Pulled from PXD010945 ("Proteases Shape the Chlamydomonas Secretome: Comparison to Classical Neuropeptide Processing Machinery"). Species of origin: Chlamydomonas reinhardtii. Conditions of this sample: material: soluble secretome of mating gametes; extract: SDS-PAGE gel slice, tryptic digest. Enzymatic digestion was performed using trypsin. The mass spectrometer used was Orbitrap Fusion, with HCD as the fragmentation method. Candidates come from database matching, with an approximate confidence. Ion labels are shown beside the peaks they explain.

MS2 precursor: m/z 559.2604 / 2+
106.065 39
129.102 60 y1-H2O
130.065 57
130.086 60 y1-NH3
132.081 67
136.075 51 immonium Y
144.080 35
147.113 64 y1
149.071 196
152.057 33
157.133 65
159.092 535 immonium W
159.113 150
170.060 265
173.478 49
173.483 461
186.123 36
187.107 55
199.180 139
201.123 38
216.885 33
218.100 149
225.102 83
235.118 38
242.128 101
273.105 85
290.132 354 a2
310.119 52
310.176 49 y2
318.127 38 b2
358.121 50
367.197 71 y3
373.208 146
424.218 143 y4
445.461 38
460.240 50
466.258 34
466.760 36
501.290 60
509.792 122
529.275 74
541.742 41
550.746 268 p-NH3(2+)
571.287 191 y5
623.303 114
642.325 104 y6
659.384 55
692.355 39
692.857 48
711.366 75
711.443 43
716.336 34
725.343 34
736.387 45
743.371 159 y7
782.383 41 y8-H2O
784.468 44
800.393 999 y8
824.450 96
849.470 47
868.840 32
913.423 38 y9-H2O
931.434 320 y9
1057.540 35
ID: WMGTAFGGYK (99%)
Molecular formula: C53H72N12O13S
Precursor mass error: -0.0 ppm
Intensity explained: 49%
Bonds covered: 9 of 9
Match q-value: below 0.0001
Neutral mass: 1116.506 Da
Order not fixed by the main ion series: none
Looks chimeric with: ALGKDPEIILYSPEK/3 at m/z 558.31, with y3 = 373.208; y4 = 460.240; y5 = 623.303; b7 = 711.366; y6 = 736.387; b8 = 824.450; y7 = 849.470